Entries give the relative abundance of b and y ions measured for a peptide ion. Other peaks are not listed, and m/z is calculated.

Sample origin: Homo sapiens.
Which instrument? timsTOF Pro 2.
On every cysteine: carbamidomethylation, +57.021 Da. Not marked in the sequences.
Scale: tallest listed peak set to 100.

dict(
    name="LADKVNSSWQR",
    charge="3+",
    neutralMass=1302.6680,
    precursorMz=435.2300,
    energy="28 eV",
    productMz=[303.18, 428.25, 489.26, 502.77, 560.28, 576.29, 595.80, 641.36, 663.32, 728.39, 777.36, 876.43, 1001.51, 1004.53],
    RelativeIntensity=[35.0, 10.2, 46.9, 38.1, 44.2, 17.3, 28.9, 8.5, 22.1, 31.6, 100.0, 48.3, 3.1, 26.2],
    label=["y2", "b4", "y3", "y8^2", "y9^2", "y4", "y10^2", "b6", "y5", "b7", "y6", "y7", "b9", "y8"]
)

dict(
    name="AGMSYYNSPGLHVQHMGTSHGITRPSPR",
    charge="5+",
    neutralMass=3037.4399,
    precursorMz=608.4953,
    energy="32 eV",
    productMz=[347.14, 359.20, 442.26, 633.34, 767.39, 949.48, 1083.06, 1107.60],
    RelativeIntensity=[58.7, 95.9, 100.0, 46.4, 68.0, 74.2, 34.0, 9.3],
    label=["b4", "y3", "y8^2", "y12^2", "y14^2", "y17^2", "y20^2", "y10"]
)

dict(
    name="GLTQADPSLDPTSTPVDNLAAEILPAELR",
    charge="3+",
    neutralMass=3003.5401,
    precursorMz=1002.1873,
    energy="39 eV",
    productMz=[471.26, 585.34, 586.28, 698.42, 810.95, 811.50, 883.45, 998.48, 1011.58, 1082.62],
    RelativeIntensity=[100.0, 99.0, 18.8, 66.4, 61.4, 50.5, 48.5, 69.3, 43.6, 22.8],
    label=["b5", "y5", "b6", "y6", "y15^2", "y7", "b9", "b10", "y9", "y10"]
)

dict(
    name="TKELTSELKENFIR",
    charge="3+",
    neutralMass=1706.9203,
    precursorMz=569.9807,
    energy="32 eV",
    productMz=[218.14, 359.19, 403.73, 460.27, 472.28, 515.79, 549.31, 568.31, 573.32, 618.83, 675.37, 678.36, 739.90, 789.40, 803.94, 806.45, 902.48, 919.54, 1030.58, 1135.61, 1159.62, 1236.66],
    RelativeIntensity=[36.0, 26.3, 52.5, 67.8, 28.8, 62.7, 20.3, 42.4, 32.6, 91.5, 34.7, 44.5, 100.0, 28.0, 40.3, 46.6, 38.5, 39.0, 19.5, 3.8, 3.8, 19.9],
    label=["y3^2", "b3", "y6^2", "y7^2", "b4", "b9^2", "y4", "y9^2", "b5", "y10^2", "y11^2", "y5", "y12^2", "b7", "y13^2", "y6", "b8", "y7", "b9", "y9", "b10", "y10"]
)

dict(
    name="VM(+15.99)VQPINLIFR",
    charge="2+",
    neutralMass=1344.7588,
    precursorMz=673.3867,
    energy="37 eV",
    productMz=[247.11, 322.19, 346.18, 435.27, 474.24, 548.36, 662.40, 684.37, 775.48, 798.42, 872.54, 1000.59, 1099.66, 1171.65],
    RelativeIntensity=[26.0, 7.4, 5.4, 9.4, 12.5, 7.2, 7.5, 7.5, 12.4, 6.1, 100.0, 17.6, 31.9, 7.1],
    label=["b2", "y2", "b3", "y3", "b4", "y4", "y5", "b6", "y6", "b7", "y7", "y8", "y9", "b10"]
)

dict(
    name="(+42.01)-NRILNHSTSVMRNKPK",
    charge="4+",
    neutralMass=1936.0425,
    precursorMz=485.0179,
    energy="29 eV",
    productMz=[395.72, 426.25, 439.24, 530.80, 533.28, 539.33, 574.32, 699.87, 756.41],
    RelativeIntensity=[38.3, 60.6, 62.7, 52.3, 44.0, 100.0, 46.6, 44.0, 67.9],
    label=["b6^2", "b3", "b7^2", "y9^2", "b9^2", "b4", "y10^2", "y12^2", "y13^2"]
)